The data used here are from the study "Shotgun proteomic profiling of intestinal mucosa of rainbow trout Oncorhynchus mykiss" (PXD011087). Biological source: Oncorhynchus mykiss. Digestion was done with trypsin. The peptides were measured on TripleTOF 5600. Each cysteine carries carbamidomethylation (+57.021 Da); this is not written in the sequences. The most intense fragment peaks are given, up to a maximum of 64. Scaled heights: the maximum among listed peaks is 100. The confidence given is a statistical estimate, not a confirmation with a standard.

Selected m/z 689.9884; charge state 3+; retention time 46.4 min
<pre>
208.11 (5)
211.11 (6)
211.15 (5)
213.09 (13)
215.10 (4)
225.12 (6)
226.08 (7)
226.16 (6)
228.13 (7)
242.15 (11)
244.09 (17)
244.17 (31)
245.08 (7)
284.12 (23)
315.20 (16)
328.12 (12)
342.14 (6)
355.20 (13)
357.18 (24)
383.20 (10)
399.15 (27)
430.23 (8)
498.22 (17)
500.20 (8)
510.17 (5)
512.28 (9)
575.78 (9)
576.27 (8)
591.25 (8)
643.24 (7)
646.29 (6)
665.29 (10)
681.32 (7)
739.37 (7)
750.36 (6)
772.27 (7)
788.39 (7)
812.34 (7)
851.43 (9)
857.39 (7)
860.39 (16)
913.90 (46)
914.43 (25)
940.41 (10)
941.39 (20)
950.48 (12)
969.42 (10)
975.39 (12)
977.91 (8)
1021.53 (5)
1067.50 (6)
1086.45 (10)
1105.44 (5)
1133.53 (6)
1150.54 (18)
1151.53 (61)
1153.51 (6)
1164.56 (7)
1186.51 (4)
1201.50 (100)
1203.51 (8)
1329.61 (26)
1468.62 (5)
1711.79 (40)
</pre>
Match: IQDPDAVKPEDWDEDAPK 99%
Modifications: none
Elemental formula: C90H134N22O34
Precursor mass error: +0.0 ppm
Intensity explained: 53%
Backbone bonds with an ion: 10 of 17
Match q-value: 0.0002
Measured neutral mass: 2066.943 Da
Fragment annotation: y10 (1201.50), y16^2 (913.90), y15 (1711.79), y2 (244.17), y11 (1329.61), b3 (357.18), int(PDA) (284.12), int(QD) (244.09), y3 (315.20), y7 (860.39), int(DP) (213.09), int(KPE) (355.20), y8 (975.39), int(DPD) (328.12), b2 (242.15), y9-H2O (1086.45), y11^2 (665.29), y17-NH3^2 (969.42), y4 (430.23), b7 (739.37), int(PEDWD) (643.24), y13^2 (750.36), b2-NH3 (225.12)